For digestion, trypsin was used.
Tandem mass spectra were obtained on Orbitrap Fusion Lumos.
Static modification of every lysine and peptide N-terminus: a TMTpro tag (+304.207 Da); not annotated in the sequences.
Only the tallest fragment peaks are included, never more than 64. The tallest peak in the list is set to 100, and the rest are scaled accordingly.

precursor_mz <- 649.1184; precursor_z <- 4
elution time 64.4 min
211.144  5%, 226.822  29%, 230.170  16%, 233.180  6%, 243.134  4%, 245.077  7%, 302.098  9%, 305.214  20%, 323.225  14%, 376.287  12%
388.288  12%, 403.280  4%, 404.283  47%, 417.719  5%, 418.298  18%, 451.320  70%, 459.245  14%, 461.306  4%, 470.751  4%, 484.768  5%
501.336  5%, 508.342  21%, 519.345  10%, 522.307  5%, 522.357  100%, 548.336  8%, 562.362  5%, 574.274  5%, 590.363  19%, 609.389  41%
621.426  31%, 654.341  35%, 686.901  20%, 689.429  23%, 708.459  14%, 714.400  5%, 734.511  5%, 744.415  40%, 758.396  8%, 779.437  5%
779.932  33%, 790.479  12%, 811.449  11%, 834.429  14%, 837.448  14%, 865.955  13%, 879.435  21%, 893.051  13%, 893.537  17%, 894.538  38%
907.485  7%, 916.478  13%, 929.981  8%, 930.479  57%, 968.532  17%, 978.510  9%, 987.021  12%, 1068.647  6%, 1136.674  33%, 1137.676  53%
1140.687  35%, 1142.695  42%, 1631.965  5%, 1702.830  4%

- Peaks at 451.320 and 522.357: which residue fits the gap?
  The spacing comes out at 71.037. That corresponds to alanine (A), residue mass 71.037.

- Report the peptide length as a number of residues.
  15 amino acid residues.

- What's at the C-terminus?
  Lysine, K.

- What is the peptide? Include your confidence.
  ITEYEKDAN[Deamidated]GELVAK 0.99

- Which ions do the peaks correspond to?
  internal-DAN[Deamidated] = 302.098, cleaved tag = 305.214, b1+ = 418.298, y1+ = 451.320, b2-H2O+ = 501.336, b2+ = 519.345, y2+ = 522.357, y3+ = 621.426, b6++ = 686.901, y4+ = 734.511, b7++ = 744.415, b8++ = 779.932, b4+ = 811.449, b9++ = 837.448, b10++ = 865.955, b11++ = 930.479, b12-NH3++ = 978.510, b12++ = 987.021

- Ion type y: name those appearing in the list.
  y1, y2, y3 and y4.

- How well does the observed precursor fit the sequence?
  The computed m/z is 649.1190; the error is therefore -0.9 ppm.